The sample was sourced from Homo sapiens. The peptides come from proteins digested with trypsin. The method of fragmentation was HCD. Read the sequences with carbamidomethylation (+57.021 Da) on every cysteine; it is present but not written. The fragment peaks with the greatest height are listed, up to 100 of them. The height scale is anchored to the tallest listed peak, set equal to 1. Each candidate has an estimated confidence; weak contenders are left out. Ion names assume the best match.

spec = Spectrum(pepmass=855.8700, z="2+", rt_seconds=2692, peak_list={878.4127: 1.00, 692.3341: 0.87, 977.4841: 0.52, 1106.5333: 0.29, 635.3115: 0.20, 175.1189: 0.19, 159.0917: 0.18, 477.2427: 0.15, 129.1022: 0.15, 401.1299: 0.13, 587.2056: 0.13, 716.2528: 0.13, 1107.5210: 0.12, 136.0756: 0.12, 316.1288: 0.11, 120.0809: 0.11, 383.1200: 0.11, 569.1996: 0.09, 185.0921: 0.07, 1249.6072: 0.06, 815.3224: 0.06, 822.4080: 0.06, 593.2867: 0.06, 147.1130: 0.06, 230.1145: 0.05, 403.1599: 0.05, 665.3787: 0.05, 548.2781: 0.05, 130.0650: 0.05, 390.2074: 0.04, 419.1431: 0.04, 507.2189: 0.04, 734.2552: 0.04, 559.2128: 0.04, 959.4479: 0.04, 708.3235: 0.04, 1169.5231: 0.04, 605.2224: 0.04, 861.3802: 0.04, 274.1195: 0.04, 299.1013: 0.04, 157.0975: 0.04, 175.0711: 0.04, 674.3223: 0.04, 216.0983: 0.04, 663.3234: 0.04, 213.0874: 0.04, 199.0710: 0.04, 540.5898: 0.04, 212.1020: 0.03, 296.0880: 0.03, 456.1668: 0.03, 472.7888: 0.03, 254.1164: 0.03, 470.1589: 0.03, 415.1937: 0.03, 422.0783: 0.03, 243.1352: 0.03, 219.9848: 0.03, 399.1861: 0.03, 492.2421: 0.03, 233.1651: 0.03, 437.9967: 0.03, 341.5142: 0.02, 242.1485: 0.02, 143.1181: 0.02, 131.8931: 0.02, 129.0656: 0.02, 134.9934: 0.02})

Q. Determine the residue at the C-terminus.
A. Arginine [R].

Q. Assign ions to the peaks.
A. {"y1 +R": 175.1189, "y3 +TN": 390.2074, "y4 +S": 477.2427, "y5 +A": 548.2781, "y6 +S": 635.3115, "y7 +G": 692.3341, "y8 +W": 878.4127, "y9 +V": 977.4841, "y10 +E": 1106.5333, "b4": 419.1431, "b5 +W": 605.2224, "b6 +E": 734.2552, "y7-H2O": 674.3223, "y8-NH3": 861.3802, "b2-H2O": 199.0710, "b4-H2O": 401.1299, "b5-H2O": 587.2056, "b6-H2O": 716.2528, "b7-H2O": 815.3224, "internal TN": 216.0983, "internal SW": 274.1195, "internal WE": 316.1288, "internal SWE": 403.1599, "imm(W)": 159.0917}

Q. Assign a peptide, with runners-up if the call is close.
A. [+42.0106]-SSDSWEVWGSASTNR [very strong]

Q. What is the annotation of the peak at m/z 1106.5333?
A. That peak, m/z 1106.5333, is y10: the last 10 residues (EVWGSASTNR), charge 1+.

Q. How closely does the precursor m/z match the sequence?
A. The calculated value is m/z 855.8713, and the resulting error is -1.6 ppm.

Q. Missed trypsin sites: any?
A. Count: 0.